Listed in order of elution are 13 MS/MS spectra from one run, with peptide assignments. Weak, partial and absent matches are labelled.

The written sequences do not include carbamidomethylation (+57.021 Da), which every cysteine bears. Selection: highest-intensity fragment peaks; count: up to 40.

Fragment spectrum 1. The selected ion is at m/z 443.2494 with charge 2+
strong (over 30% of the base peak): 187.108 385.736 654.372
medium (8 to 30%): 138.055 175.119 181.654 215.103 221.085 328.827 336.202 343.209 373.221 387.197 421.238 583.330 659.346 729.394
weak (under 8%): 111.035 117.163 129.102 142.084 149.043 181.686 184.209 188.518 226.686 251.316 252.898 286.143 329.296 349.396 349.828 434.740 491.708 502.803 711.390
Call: DVAARPTR
Probability: 75%
Other contenders: none in contention
Neutral mass: 884.484 Da
Identified fragments: y1 (175.119) | a2 (187.108) | b2 (215.103) | b3 (286.143) | y6++ (336.202) | y3 (373.221) | y7++ (385.736) | parent-NH3++ (434.740) | y5-NH3 (583.330) | y6-NH3 (654.372)

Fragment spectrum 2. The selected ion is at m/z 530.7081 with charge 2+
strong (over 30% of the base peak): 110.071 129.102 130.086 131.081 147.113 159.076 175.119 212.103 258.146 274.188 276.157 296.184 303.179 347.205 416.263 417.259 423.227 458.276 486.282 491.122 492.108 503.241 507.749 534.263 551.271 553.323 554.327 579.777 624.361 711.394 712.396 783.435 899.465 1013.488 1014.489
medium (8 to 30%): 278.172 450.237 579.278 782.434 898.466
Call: not identified
Neutral mass: 1059.402 Da

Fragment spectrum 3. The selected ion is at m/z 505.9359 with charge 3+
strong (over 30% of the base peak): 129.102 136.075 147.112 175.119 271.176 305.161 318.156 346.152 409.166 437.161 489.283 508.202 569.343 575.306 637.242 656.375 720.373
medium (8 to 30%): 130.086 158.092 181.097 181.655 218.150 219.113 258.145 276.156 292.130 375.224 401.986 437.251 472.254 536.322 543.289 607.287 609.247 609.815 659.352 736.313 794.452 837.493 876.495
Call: TPVNNNPDKVVYR
Probability: 95%
Other contenders: none in contention
PTMs: none
Formula: C66H106N20O21
Neutral mass: 1514.786 Da
Identified fragments: Y immonium (136.075) | y1-NH3 (158.092) | y1 (175.119) | b2-H2O (181.097) | y3 (437.251) | y12+++ (472.254) | y4 (536.322) | y10++ (609.815) | y11++ (659.352) | y7 (876.495)

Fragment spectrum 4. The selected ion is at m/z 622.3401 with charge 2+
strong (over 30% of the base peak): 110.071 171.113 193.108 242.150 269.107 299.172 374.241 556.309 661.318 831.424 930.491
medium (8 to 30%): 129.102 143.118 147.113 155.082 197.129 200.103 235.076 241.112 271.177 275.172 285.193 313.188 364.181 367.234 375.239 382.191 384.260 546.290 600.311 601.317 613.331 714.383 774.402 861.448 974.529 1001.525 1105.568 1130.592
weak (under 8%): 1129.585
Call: no peptide assigned
Neutral mass: 1242.666 Da
Some peaks fit a peptide that may have been co-isolated: IGAAVGINGDVGAK, charge 2, m/z 621.35; its peaks: y1 (147.113) | b2 (171.113) | b3 (242.150) | y3 (275.172) | b4 (313.188) | y4 (374.241) | y6 (546.290)

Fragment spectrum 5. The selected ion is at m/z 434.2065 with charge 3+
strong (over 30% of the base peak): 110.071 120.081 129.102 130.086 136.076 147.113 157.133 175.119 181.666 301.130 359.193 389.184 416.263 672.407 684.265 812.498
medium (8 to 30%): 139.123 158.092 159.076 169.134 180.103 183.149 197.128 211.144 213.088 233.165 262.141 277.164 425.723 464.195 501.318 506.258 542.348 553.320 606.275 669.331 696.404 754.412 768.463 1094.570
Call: ALM[Oxidation]YHYFPDK
Probability: 85%
Other contenders: none in contention
PTMs: oxidation on M3
Formula: C62H85N13O16S
Neutral mass: 1299.598 Da
Identified fragments: H immonium (110.071) | F immonium (120.081) | y1-H2O (129.102) | y1-NH3 (130.086) | Y immonium (136.076) | y1 (147.113) | a2 (157.133) | y3++ (180.103) | y2 (262.141) | y3 (359.193) | int(YHY) (464.195) | y4 (506.258) | y9-H2O++ (606.275) | y5 (669.331)

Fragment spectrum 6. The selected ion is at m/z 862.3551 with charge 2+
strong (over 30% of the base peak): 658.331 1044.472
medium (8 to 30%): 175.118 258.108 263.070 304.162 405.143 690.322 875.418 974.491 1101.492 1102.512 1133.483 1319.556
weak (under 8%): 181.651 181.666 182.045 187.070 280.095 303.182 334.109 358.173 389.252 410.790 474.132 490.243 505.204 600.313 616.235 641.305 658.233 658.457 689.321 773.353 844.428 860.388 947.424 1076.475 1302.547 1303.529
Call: unassigned
Neutral mass: 1722.696 Da

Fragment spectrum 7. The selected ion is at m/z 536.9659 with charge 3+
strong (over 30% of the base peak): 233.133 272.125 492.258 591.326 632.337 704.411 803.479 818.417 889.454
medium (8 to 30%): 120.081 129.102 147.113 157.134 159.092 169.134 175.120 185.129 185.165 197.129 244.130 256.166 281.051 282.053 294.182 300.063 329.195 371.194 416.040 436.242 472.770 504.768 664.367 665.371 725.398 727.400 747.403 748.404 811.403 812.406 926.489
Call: no peptide assigned
Neutral mass: 1607.876 Da
Some peaks fit a peptide that may have been co-isolated: DGVVIVYGPR, charge 2, m/z 537.80; its peaks: y1 (175.120) | b3 (272.125) | y3 (329.195) | b4 (371.194) | y4 (492.258) | y5 (591.326) | y6 (704.411) | y7 (803.479)

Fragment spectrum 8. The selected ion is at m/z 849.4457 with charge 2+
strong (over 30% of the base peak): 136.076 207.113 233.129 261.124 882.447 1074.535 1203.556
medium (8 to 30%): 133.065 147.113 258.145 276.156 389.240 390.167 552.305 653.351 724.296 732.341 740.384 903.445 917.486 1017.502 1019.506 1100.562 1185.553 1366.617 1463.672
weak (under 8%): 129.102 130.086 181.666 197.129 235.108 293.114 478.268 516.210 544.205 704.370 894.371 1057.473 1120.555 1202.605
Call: no reliable match
Neutral mass: 1696.877 Da
Some peaks fit a peptide that may have been co-isolated: AYPYEGNYSTYLEK, charge 2, m/z 849.39; its peaks: y1 (147.113) | b2 (235.108) | y2 (276.156) | y3 (389.240) | y4 (552.305) | y5 (653.351) | y6 (740.384) | y7 (903.445) | y10 (1203.556) | y11 (1366.617) | y12 (1463.672)

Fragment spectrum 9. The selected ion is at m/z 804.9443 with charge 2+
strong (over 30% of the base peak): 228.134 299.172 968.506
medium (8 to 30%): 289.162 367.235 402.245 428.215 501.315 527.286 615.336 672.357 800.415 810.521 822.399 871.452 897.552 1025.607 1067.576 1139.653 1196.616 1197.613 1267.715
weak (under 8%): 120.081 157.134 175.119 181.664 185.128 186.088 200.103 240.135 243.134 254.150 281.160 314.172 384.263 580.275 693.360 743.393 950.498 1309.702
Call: INAIEVPAGAGPELEK selected as M+1
Probability: 90%
Other contenders: none in contention
PTMs: none
Formula: C71H118N18O24
Neutral mass: 1607.874 Da (M+1 peak)
Identified fragments: int(AI-CO) (157.134) | int(AI) (185.128) | int(NA) (186.088) | int(AGA) (200.103) | b2 (228.134) | int(IE) (243.134) | b3-H2O (281.160) | b3 (299.172) | int(AIE) (314.172) | int(NAIE) (428.215) | y5 (615.336) | y6 (672.357) | y7 (743.393) | y8 (800.415) | y9 (871.452) | y10-H2O (950.498) | y10 (968.506) | y11 (1067.576) | y12 (1196.616) | y12 isotope (1197.613) | y13 (1309.702)

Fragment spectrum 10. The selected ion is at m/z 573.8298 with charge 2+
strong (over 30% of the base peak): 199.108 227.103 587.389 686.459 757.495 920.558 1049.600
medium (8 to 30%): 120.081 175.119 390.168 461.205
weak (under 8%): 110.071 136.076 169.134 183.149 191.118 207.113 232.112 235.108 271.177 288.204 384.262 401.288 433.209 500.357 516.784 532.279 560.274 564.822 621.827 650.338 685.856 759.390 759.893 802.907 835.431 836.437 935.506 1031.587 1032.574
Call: SISSNAVSILR
Probability: 30%
Other contenders: none in contention
Neutral mass: 1145.645 Da
Identified fragments: y1 (175.119) | y2-NH3 (271.177) | y2 (288.204) | y3-NH3 (384.262) | y3 (401.288) | b6 (560.274) | parent-H2O++ (564.822) | y5 (587.389)

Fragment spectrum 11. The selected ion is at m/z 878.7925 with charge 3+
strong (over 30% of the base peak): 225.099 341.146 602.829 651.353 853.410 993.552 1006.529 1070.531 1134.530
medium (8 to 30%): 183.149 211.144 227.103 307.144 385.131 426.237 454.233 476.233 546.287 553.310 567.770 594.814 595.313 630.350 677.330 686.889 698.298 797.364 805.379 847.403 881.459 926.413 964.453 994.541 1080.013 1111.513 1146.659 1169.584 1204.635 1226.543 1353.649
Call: no reliable match
Neutral mass: 2633.356 Da

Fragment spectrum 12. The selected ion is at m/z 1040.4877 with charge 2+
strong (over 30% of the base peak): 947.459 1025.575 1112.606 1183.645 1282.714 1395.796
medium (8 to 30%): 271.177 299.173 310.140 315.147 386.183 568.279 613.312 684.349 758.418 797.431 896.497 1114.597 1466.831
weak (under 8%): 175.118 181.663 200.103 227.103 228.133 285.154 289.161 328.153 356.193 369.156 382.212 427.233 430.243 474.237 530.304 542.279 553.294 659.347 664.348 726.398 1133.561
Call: unidentified
Neutral mass: 2078.961 Da
Some peaks fit a peptide that may have been co-isolated: AAGVQWALVASPAVVEQLGGR, charge 2, m/z 1040.07; its peaks: y1 (175.118) | b3 (200.103) | y3 (289.161) | b4 (299.173) | b5 (427.233) | y5 (530.304) | b6 (613.312) | y6 (659.347) | b7 (684.349) | y7 (758.418) | b8 (797.431) | b9 (896.497) | y10 (1025.575) | y11 (1112.606) | y12 (1183.645) | y13 (1282.714) | y14 (1395.796) | y15 (1466.831)

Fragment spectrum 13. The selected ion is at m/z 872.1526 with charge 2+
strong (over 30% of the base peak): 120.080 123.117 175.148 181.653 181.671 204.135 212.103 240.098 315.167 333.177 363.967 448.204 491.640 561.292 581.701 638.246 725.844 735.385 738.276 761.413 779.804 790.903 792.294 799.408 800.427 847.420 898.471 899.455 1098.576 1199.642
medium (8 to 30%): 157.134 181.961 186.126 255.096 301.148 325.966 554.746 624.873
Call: no peptide assigned
Neutral mass: 1742.291 Da

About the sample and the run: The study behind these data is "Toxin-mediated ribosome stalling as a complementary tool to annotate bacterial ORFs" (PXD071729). Organism(s): Mycobacterium tuberculosis H37Rv. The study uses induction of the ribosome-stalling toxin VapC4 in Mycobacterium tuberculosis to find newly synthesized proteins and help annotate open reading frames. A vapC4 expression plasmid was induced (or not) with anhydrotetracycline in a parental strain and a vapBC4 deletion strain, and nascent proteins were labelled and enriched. Proteins were subjected to digestion with trypsin. Instrument | Orbitrap Eclipse.